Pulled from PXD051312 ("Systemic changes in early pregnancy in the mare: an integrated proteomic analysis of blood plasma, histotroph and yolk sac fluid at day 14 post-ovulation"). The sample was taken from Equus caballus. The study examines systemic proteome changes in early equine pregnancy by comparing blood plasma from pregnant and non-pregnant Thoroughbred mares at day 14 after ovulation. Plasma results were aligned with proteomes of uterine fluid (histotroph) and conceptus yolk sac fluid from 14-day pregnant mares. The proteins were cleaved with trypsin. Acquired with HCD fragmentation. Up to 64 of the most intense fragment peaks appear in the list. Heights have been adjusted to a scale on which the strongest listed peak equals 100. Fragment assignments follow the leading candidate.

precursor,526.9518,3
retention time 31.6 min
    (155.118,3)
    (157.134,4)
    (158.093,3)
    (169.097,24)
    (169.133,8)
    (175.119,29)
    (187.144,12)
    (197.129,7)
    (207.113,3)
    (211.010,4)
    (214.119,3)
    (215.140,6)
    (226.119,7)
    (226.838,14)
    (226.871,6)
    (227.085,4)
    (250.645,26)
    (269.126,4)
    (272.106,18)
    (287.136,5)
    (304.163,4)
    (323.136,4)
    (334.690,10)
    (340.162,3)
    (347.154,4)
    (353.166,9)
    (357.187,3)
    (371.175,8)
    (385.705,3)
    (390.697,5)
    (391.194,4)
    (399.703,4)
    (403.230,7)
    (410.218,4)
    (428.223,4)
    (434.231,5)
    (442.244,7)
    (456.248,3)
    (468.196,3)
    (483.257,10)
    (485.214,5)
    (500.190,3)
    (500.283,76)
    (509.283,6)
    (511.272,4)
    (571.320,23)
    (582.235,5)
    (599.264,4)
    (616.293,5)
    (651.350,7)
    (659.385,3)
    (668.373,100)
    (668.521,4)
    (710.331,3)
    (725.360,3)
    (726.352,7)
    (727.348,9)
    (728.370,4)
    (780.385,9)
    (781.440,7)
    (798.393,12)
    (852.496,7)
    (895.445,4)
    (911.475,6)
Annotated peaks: 175.119 [y1 +R], 304.163 [y2 +E], 403.230 [y3 +V], 500.283 [y4 +P], 250.645 [y4²⁺], 571.320 [y5 +A], 668.373 [y6 +P], 334.690 [y6²⁺], 852.496 [y8 +AL], 272.106 [b2 +C[+39.9949]K], 371.175 [b3 +V], 485.214 [b4 +N], 599.264 [b5 +N], 798.393 [b7 +KA], 399.703 [b7²⁺], 911.475 [b8 +L], 158.093 [y1-NH3], 287.136 [y2-NH3], 483.257 [y4-NH3], 651.350 [y6-NH3], 353.166 [b3-H2O], 468.196 [b4-NH3], 582.235 [b5-NH3], 710.331 [b6-NH3], 780.385 [b7-H2O], 390.697 [b7-H2O²⁺], 169.097 [internal PA], 169.133 [internal PV-CO], 197.129 [internal PV], 214.119 [internal VN], 357.187 [internal NNK], 428.223 [internal NNKA]
What it could be: {"C[+39.9949]KVNNKALPAPVER": 0.75, "another sequence or form": 0.25}